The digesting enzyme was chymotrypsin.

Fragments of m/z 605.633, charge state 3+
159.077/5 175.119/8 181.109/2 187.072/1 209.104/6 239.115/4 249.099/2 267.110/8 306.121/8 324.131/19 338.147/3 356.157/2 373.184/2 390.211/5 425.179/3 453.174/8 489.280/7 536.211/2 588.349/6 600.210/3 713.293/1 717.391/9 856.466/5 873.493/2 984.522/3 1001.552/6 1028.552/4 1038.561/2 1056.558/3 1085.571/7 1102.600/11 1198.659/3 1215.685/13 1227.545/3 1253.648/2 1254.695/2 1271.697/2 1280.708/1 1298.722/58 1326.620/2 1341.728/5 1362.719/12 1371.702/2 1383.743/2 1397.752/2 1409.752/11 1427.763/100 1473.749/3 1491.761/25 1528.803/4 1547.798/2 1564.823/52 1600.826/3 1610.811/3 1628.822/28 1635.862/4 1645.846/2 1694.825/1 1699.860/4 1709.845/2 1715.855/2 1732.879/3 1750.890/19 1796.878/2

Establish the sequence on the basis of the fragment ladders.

Given a precursor m/z of 605.633 and a charge of 3+, the neutral mass equals 1813.877 Da.

From the C-terminus, the y series, with water plus one proton (19.018) as its origin:
y1 175.119: +156.101 = R
y3 390.211: +215.092 = possibly N + T, or Q + S
y4 489.280: +99.069 = V
y5 588.349: +99.069 = V
y6 717.391: +129.042 = E
y7 873.493: +156.102 = R
y8 1001.552: +128.059 = Q
y9 1102.600: +101.048 = T
y10 1215.685: +113.085 = L/I
y11 1362.719: +147.034 = M(+15.99)
y12 1491.761: +129.042 = E
y13 1628.822: +137.061 = H
y14 1699.860: +71.038 = A
From: last y ion; to: whole peptide (MH+); difference: 115.02 = D

b series from the N-terminal end, starting value H+ (1.007):
b(n) 187.072: +186.065 = possibly W, or A + D, or E + G
b(n) 324.131: +137.059 = H
b(n) 453.174: +129.043 = E
b(n) 600.210: +147.036 = M(+15.99)
b(n) 713.293: +113.083 = L/I
b(n) 1227.545: +514.252 = a gap (residues unknown)
b(n) 1326.620: +99.075 = V

Result: DAHEM(+15.99)LTQREVV[215.092 Da]R, incomplete where a mass is shown. Mass does not tell L from I, so L stands for either.

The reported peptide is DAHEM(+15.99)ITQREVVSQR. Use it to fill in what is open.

The gap of 215.092 is SQ, calculated 215.091.
Total: 1813.874 Da calculated, 1813.877 Da from the precursor.

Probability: 0.99
Peak labels: a2 = 159.077, y1 = 175.119, b2 = 187.072, b3-H2O = 306.121, b3 = 324.131, int. AHE = 338.147, y3-NH3 = 373.184, y3 = 390.211, a4 = 425.179, b4 = 453.174, y4 = 489.280, b5-CH4SO = 536.211, y5 = 588.349, b5 = 600.210, b6 = 713.293, y6 = 717.391, y7-NH3 = 856.466, y7 = 873.493, y8-NH3 = 984.522, y8 = 1001.552, y9-NH3 = 1085.571, y9 = 1102.600, y10-NH3 = 1198.659, y10 = 1215.685, b10 = 1227.545, y11-CH4SO = 1298.722, b11 = 1326.620, y11 = 1362.719, y12-CH4SO = 1427.763, y12-H2O = 1473.749, y12 = 1491.761, y13-CH4SO = 1564.823, y13-H2O = 1610.811, y13 = 1628.822, y14-CH4SO = 1635.862, y14 = 1699.860